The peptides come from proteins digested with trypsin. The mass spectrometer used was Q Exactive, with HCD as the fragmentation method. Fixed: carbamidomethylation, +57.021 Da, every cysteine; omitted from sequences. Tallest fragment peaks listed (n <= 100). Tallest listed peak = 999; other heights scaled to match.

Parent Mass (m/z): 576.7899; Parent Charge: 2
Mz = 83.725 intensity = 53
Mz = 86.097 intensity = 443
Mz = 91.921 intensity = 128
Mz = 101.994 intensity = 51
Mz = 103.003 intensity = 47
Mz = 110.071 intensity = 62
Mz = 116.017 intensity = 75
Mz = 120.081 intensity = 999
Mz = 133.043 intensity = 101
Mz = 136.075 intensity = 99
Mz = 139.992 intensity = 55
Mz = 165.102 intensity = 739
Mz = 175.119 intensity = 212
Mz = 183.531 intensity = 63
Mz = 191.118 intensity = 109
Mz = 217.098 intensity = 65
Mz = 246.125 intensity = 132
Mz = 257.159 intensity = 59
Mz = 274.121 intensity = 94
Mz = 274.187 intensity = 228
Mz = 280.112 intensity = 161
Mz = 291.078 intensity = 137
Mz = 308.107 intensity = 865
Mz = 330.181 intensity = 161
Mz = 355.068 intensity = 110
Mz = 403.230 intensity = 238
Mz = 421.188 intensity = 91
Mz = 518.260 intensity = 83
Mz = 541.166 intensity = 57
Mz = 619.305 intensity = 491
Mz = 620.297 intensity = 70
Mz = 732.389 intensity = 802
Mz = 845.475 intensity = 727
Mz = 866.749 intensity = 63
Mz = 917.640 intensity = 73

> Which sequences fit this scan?
- FCIITDEVR [99%]

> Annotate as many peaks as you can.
[(86.097, "Imm-L/I"), (120.081, "Imm-F"), (133.043, "Imm-C(cam)"), (175.119, "y1"), (246.125, "internal CI-CO"), (257.159, "y2-NH3"), (274.121, "internal CI"), (274.187, "y2"), (280.112, "a2"), (308.107, "b2"), (403.230, "y3"), (421.188, "b3"), (518.260, "y4"), (619.305, "y5"), (732.389, "y6"), (845.475, "y7")]

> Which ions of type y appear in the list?
y1, y2, y3, y4, y5, y6 and y7.

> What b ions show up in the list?
b2 and b3.